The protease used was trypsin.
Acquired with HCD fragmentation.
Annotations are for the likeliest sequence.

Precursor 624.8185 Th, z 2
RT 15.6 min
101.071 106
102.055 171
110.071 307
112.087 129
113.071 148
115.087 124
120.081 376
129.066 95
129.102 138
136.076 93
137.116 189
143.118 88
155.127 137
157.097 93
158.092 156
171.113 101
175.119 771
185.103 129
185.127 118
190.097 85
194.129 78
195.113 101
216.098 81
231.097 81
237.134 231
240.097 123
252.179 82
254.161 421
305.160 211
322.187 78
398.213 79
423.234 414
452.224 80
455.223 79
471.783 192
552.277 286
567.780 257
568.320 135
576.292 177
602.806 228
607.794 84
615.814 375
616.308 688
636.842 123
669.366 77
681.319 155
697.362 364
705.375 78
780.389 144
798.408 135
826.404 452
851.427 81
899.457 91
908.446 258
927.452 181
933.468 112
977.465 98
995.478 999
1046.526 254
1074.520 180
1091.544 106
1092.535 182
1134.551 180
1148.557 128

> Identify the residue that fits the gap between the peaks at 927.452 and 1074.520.
The observed gap, 147.068, agrees with the residue mass of phenylalanine (F), 147.068.

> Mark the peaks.
y1 +R 175.12, y2 +F 322.19, y3 +T 423.23, y4 +E 552.28, y5 +E 681.32, y6 +V 780.39, y7 +A 851.43, y8 +G 908.45, y9 +S 995.48, y10^2 +R 576.29, b2 +PR 254.16, b4 +SG 398.21, b6 +AV 568.32, b7 +E 697.36, b8 +E 826.40, b9 +T 927.45, b10 +F 1074.52, y1-17 158.09, y2-17 305.16, y9-18 977.47, y10-17 1134.55, y10-17^2 567.78, b2-17 237.13, b5-17 452.22, b9-18^2 455.22, a7 669.37, a8 798.41, a9 899.46, a10 1046.53, precursor-18^2 615.81, precursor-17^2 616.31, int GA-28 101.07, int GA 129.07, int AV-28 143.12, int AV 171.11, int SGA 216.10, int ET 231.10, imm E 102.06, imm R-17 112.09, imm F 120.08

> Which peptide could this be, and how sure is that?
PRSGAVEETFR (secure)

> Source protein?
Hydroxysteroid dehydrogenase-like protein 2 (HSDL2, Q6YN16), residues 305 to 315.

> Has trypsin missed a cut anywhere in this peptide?
1 left uncut: after R2.